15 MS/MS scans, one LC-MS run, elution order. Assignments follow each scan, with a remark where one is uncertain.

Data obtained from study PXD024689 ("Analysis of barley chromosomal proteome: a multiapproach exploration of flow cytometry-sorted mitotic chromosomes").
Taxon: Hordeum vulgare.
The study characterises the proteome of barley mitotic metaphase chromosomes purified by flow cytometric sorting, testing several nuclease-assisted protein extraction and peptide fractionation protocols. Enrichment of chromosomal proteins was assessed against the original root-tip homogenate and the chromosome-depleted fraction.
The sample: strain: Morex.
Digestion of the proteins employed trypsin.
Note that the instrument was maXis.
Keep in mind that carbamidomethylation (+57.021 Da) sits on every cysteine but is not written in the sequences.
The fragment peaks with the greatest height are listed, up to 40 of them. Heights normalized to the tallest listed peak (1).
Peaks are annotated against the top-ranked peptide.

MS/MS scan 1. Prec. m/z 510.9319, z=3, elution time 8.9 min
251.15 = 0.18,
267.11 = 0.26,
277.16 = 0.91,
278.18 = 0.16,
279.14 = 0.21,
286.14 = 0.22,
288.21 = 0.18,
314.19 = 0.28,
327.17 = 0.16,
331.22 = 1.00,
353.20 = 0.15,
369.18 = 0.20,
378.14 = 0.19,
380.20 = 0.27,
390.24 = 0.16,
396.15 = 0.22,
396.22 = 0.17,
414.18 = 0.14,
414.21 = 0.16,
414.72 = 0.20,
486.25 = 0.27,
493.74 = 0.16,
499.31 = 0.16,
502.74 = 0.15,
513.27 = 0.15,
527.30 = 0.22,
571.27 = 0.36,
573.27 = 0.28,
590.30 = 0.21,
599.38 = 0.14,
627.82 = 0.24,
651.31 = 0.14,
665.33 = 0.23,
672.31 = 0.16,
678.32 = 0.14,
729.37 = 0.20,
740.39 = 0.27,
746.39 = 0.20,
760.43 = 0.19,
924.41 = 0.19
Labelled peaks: 251.15 LH internal, 267.11 HE internal, 277.16 b(2), 286.14 EGV internal, 314.19 y(2)-NH3, 331.22 y(2), 378.14 HEE-H2O internal, 380.20 LHE internal, 390.24 b(3), 396.15 HEE internal, 414.21 YLH internal, 486.25 y(4)-NH3, 493.74 y(9)-H2O++, 502.74 y(9)++, 527.30 b(4), 571.27 y(10)++, 573.27 y(5)-NH3, 590.30 y(5), 627.82 y(11)++, 729.37 y(7)-NH3, 746.39 y(7)
Interpretation: IYLHEEGVSGDRR
Est. probability: 99%
Other possibilities: none in contention
Error: +9.9 ppm; Share of listed intensity explained: 65%; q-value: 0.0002; Observed mass: 1529.774 Da

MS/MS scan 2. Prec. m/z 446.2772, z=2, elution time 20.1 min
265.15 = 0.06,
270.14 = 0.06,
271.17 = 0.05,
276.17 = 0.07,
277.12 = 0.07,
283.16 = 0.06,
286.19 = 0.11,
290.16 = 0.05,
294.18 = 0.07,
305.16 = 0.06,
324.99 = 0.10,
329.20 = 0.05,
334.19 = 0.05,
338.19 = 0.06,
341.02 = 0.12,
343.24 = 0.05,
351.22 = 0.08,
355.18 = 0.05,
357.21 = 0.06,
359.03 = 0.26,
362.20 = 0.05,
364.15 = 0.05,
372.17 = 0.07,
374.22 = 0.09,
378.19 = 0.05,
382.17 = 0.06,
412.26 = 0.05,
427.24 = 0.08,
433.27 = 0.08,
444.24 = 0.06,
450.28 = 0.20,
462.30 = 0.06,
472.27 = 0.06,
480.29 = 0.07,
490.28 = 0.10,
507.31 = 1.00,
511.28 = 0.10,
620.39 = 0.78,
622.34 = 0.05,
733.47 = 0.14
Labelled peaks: 286.19 y(2)-NH3, 450.28 y(3), 490.28 y(4)-NH3, 507.31 y(4), 620.39 y(5), 733.47 y(6)
Interpretation: GTILGFKR
Est. probability: 95%
Other possibilities: none in contention
Error: +6.8 ppm; Share of listed intensity explained: 49%; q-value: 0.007; Observed mass: 890.540 Da

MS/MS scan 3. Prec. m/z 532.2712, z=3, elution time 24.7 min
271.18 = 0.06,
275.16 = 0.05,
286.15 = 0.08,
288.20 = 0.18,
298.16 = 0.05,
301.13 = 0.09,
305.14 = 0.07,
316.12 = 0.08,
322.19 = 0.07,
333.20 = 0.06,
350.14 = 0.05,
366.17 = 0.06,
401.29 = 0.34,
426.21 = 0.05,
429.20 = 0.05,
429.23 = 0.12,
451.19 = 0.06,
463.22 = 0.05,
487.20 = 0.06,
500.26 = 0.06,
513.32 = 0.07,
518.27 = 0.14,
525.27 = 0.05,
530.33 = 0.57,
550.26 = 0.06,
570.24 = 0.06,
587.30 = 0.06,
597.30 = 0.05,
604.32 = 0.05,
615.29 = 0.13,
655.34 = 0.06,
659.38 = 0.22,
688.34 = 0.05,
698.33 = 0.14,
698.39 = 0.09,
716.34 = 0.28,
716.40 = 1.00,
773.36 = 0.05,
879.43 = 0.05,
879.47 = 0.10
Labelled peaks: 271.18 y(2)-NH3, 288.20 y(2), 301.13 HY internal, 316.12 GEE internal, 350.14 YAD internal, 401.29 y(3), 429.20 GEEL internal, 429.23 b(3), 487.20 HYAD internal, 500.26 b(4), 530.33 y(4), 587.30 a(5), 615.29 b(5), 659.38 y(5), 688.34 a(6), 698.33 b(6)-H2O, 698.39 y(6)-H2O, 716.34 b(6), 716.40 y(6), 879.47 y(7)
Interpretation: KHYADTYGEELLR
Est. probability: 99%
Other possibilities: none in contention
Error: +8.2 ppm; Share of listed intensity explained: 75%; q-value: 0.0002; Observed mass: 1593.792 Da

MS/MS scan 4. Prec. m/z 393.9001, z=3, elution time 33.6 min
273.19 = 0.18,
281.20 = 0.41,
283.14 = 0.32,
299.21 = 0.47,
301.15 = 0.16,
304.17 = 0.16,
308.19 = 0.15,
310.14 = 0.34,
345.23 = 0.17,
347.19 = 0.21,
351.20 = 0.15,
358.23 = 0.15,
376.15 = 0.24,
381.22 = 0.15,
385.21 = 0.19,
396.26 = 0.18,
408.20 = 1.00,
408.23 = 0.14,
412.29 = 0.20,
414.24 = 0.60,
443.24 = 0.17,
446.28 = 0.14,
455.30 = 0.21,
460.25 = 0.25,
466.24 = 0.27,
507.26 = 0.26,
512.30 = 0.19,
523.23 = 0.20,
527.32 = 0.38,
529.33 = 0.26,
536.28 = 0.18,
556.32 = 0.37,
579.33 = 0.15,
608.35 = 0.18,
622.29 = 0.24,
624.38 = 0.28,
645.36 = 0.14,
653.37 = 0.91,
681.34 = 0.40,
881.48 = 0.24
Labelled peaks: 281.20 b(3)-H2O, 299.21 b(3), 376.15 DPY internal, 408.20 PYF internal, 412.29 b(4), 414.24 GKID internal, 507.26 PYFV internal, 527.32 b(5), 556.32 y(4), 624.38 b(6), 653.37 y(5), 881.48 y(7)
Interpretation: LGKIDPYFVK
Est. probability: 90%
Other possibilities: none in contention
Error: +7.2 ppm; Share of listed intensity explained: 49%; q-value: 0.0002; Observed mass: 1178.678 Da

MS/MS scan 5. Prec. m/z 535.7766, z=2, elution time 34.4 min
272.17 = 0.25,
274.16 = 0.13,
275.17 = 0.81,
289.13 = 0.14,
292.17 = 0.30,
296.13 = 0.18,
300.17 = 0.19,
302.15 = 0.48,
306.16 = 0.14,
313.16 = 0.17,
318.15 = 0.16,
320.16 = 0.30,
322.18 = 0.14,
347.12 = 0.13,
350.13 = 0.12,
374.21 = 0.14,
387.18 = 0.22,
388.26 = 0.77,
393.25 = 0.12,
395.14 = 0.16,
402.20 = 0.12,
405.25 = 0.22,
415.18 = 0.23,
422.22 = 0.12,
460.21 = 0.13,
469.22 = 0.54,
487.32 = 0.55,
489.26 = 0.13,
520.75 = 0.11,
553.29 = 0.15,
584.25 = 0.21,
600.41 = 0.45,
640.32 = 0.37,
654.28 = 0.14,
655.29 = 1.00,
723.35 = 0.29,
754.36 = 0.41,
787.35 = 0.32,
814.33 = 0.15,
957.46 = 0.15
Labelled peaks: 393.25 y(3), 553.29 y(4), 640.32 y(5), 723.35 y(6)-CH4SO, 787.35 y(6), 957.46 y(8)
Interpretation: LGLM[Oxidation]SCFVK
Est. probability: 90%
Other possibilities: none in contention
Error: +8.0 ppm; Share of listed intensity explained: 13%; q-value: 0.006; Observed mass: 1069.539 Da

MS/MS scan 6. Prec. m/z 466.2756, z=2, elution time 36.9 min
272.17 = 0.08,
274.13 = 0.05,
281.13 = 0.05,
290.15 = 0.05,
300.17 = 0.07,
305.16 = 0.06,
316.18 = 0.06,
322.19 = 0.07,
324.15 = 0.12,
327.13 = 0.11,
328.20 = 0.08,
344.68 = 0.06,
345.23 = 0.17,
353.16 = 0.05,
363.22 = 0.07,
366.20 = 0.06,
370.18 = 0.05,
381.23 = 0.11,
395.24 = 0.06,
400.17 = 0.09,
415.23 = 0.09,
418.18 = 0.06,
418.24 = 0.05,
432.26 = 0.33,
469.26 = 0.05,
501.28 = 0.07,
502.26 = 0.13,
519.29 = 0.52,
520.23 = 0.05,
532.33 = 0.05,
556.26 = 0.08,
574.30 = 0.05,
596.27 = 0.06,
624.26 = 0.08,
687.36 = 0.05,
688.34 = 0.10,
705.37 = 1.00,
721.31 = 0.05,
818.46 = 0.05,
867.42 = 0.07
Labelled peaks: 300.17 IW internal, 328.20 y(3)-NH3, 344.68 y(6)-NH3++, 345.23 y(3), 415.23 y(4)-NH3, 418.18 WSSG internal, 432.26 y(4), 501.28 y(5)-H2O, 502.26 y(5)-NH3, 519.29 y(5), 687.36 y(6)-H2O, 688.34 y(6)-NH3, 705.37 y(6), 818.46 y(7)
Interpretation: LIWSSGIR
Est. probability: 99%
Other possibilities: none in contention
Error: +8.5 ppm; Share of listed intensity explained: 62%; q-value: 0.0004; Observed mass: 930.537 Da

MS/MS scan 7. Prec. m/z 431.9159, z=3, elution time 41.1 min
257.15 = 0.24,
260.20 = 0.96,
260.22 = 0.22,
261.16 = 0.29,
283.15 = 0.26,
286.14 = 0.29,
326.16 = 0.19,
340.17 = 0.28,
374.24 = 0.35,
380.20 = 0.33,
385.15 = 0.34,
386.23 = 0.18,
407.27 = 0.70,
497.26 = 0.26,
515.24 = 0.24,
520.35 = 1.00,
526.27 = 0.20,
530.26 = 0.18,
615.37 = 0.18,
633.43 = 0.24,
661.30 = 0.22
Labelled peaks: 260.20 y(2), 374.24 LLF internal, 407.27 y(3), 520.35 y(4), 661.30 b(6)
Interpretation: MKESGQLLFLK
Est. probability: 90%
Other possibilities: none in contention
Error: +7.4 ppm; Share of listed intensity explained: 45%; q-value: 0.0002; Observed mass: 1292.726 Da

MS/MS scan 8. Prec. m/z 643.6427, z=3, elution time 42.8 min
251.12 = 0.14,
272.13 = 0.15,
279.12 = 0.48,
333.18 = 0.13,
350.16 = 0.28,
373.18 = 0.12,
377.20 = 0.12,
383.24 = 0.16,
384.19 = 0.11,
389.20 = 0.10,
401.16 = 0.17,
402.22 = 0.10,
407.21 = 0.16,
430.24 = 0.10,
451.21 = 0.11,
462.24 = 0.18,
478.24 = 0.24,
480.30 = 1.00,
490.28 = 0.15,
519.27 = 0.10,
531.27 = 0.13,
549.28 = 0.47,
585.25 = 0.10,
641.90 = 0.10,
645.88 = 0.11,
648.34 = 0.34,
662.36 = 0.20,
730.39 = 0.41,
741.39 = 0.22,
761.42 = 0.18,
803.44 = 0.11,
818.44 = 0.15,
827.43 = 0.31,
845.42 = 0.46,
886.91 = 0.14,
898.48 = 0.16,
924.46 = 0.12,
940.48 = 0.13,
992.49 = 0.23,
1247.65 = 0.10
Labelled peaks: 272.13 b(3), 373.18 a(4), 401.16 b(4), 462.24 y(3), 490.28 y(8)-H2O++, 549.28 y(4), 648.34 y(5), 761.42 y(6), 886.91 y(14)++, 898.48 y(7)
Interpretation: GVDEFSHCVHLVSWEK
Est. probability: 99%
Other possibilities: none in contention
Error: +9.1 ppm; Share of listed intensity explained: 25%; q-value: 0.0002; Observed mass: 1927.906 Da

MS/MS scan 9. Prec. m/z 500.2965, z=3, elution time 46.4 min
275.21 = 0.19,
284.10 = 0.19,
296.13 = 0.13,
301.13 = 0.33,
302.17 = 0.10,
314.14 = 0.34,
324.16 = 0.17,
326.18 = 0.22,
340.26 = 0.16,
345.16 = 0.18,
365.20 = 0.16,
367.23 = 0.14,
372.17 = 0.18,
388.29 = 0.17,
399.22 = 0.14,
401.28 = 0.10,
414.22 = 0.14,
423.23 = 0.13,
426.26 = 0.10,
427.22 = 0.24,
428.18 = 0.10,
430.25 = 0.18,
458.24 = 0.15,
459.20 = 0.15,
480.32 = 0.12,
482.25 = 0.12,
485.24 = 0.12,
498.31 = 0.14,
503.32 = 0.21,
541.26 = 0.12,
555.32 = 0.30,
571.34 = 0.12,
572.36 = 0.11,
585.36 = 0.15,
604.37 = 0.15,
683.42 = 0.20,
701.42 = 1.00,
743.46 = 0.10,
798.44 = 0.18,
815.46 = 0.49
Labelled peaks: 275.21 y(2), 314.14 PTD internal, 340.26 b(3), 345.16 SAW internal, 372.17 AWN internal, 388.29 y(3), 399.22 y(7)-H2O++, 427.22 PTDL internal, 428.18 NPTD internal, 458.24 LSAW internal, 459.20 SAWN internal, 480.32 b(5)-H2O, 503.32 y(4), 555.32 PTDLK internal, 604.37 y(5), 683.42 y(6)-H2O, 701.42 y(6), 798.44 b(7), 815.46 y(7)
Interpretation: IILSAWNPTDLKK
Est. probability: 99%
Other possibilities: none in contention
Error: +8.1 ppm; Share of listed intensity explained: 60%; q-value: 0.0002; Observed mass: 1497.868 Da

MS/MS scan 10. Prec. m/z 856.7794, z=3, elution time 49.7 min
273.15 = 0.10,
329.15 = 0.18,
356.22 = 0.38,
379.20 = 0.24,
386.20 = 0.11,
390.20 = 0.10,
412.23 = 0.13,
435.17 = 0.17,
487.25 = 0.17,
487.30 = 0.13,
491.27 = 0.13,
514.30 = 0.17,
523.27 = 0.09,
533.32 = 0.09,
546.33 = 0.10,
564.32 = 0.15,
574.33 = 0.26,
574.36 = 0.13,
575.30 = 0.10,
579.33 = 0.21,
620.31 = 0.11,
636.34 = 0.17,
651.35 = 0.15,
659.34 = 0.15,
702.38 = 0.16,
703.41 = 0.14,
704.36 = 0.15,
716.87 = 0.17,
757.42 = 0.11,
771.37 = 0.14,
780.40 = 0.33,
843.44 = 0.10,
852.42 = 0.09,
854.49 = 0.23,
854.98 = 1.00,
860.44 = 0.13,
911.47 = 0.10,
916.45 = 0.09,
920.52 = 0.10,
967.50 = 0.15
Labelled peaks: 356.22 b(3), 379.20 y(3), 546.33 a(5), 564.32 y(5), 574.33 b(5), 651.35 y(6), 702.38 b(6), 716.87 b(12)++, 780.40 y(7)
Interpretation: LLEFAQKLEEACVGTVESGKMTK
Est. probability: 90%
Other possibilities: none in contention
Error: +7.3 ppm; Share of listed intensity explained: 28%; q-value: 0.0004; Observed mass: 2567.316 Da

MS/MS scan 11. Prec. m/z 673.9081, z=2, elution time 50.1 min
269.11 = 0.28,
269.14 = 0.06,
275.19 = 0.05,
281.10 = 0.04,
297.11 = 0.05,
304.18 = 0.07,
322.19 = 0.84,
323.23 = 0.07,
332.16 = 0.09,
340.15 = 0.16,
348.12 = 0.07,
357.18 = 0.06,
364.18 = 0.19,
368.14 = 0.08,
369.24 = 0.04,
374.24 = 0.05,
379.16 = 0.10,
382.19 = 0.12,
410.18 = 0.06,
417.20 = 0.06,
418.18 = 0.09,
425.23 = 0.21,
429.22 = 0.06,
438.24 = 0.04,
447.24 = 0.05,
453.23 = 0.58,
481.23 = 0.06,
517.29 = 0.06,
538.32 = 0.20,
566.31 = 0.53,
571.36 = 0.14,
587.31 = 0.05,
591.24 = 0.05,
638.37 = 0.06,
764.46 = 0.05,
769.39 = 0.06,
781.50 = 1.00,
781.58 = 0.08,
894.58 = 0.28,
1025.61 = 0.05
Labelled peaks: 269.11 HM internal, 304.18 b(3)-H2O, 322.19 b(3), 340.15 AHM internal, 382.19 HML internal, 425.23 a(4), 453.23 b(4), 538.32 a(5), 566.31 b(5), 571.36 y(5), 764.46 y(7)-NH3, 781.50 y(7), 894.58 y(8), 1025.61 y(9)
Interpretation: IAHMLPLPSVLR
Est. probability: 90%
Other possibilities: none in contention
Error: +8.3 ppm; Share of listed intensity explained: 72%; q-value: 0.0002; Observed mass: 1345.802 Da

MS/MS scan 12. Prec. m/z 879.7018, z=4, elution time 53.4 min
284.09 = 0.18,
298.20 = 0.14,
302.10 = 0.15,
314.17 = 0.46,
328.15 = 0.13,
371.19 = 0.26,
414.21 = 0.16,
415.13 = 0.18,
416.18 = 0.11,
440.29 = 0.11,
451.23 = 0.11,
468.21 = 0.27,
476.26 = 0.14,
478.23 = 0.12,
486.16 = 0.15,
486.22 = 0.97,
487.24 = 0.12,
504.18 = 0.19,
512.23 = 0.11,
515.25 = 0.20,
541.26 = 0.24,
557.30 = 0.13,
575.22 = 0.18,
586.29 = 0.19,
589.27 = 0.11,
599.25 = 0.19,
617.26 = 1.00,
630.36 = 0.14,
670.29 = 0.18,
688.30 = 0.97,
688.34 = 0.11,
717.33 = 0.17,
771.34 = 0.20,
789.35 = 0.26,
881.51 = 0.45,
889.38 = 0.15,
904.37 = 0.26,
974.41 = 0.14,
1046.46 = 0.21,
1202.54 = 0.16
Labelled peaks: 302.10 EGD internal, 314.17 b(3), 371.19 b(4), 468.21 b(5)-H2O, 486.22 b(5), 589.27 a(6), 599.25 b(6)-H2O, 617.26 b(6), 670.29 b(7)-H2O, 688.30 b(7), 771.34 b(8)-H2O, 789.35 b(8), 904.37 b(9), 1046.46 b(11), 1202.54 b(13)
Interpretation: ALEGDMATDAAGVPMPHVMTAPIRPDVITFVHR
Est. probability: 90%
Other possibilities: none in contention
Error: +7.3 ppm; Share of listed intensity explained: 58%; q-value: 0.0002; Observed mass: 3514.778 Da

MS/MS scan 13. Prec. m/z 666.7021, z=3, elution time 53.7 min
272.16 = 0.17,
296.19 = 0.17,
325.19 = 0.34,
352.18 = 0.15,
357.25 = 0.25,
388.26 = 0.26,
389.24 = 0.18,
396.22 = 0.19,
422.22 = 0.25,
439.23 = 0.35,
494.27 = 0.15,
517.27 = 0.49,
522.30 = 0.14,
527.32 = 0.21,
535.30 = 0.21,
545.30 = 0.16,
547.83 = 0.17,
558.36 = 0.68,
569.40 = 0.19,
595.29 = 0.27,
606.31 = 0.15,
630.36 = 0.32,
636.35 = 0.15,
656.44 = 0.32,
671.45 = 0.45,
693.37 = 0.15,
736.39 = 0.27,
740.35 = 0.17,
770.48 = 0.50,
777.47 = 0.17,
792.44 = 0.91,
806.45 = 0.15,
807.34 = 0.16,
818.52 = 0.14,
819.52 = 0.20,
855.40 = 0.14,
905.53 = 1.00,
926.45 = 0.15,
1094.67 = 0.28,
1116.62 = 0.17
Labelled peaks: 388.26 y(3), 558.36 y(5), 671.45 y(6), 818.52 y(7)
Interpretation: IIPHDQNSGAFFIAVLQK
Est. probability: 60%
Other possibilities: none of these, probability 40%
Observed mass: 1997.084 Da

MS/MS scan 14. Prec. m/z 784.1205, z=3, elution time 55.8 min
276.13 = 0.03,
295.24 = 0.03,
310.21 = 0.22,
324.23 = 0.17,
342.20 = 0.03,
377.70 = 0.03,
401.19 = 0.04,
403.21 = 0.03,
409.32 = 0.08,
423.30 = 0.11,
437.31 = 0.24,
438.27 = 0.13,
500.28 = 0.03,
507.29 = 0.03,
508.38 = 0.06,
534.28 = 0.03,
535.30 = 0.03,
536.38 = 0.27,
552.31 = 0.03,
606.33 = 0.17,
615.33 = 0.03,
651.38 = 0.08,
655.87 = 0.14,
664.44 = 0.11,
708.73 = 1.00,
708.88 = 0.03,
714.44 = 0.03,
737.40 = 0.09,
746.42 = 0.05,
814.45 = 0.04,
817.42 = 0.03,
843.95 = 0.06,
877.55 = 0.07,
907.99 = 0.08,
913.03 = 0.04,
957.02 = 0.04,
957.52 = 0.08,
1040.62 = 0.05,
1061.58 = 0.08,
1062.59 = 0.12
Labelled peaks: 310.21 PLV internal, 324.23 b(3), 409.32 a(4), 423.30 LPLV internal, 437.31 b(4), 438.27 PLVQ internal, 508.38 a(5), 536.38 b(5), 606.33 y(10)++, 651.38 PLVQNV internal, 655.87 y(11)++, 664.44 b(6), 708.73 y(18)+++, 714.44 y(6), 737.40 y(12)++, 746.42 y(19)+++, 843.95 y(14)++, 877.55 b(8), 907.99 y(15)++, 957.52 y(16)++, 1040.62 b(9), 1062.59 y(18)++
Interpretation: LLPLVQNVYVPRDELFGHLK
Est. probability: 90%
Other possibilities: none in contention
Error: +8.0 ppm; Share of listed intensity explained: 85%; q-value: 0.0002; Observed mass: 2349.340 Da

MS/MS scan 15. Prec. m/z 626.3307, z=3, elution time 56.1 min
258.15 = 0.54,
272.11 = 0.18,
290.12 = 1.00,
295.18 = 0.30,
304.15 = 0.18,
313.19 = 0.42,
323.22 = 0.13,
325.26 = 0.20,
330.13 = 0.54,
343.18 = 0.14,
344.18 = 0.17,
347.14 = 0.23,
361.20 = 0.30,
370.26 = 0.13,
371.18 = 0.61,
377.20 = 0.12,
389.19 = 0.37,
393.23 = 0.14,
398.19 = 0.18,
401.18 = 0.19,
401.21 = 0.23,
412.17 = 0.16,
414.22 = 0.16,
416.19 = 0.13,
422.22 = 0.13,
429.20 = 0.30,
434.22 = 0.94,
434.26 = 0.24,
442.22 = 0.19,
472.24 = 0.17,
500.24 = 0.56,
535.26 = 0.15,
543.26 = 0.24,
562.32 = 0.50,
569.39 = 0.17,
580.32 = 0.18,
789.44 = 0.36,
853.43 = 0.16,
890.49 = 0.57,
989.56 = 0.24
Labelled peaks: 258.15 b(3), 272.11 SMA-H2O internal, 290.12 SMA internal, 371.18 b(4)-H2O, 377.20 y(3), 389.19 b(4), 429.20 VDDV internal, 434.22 y(4), 442.22 b(5)-H2O, 562.32 y(5), 789.44 y(7), 890.49 y(8), 989.56 y(9)
Interpretation: GISMAVDDVVTNLKGMAR
Est. probability: 90%
Other possibilities: none in contention
Error: +8.3 ppm; Share of listed intensity explained: 50%; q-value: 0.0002; Observed mass: 1875.970 Da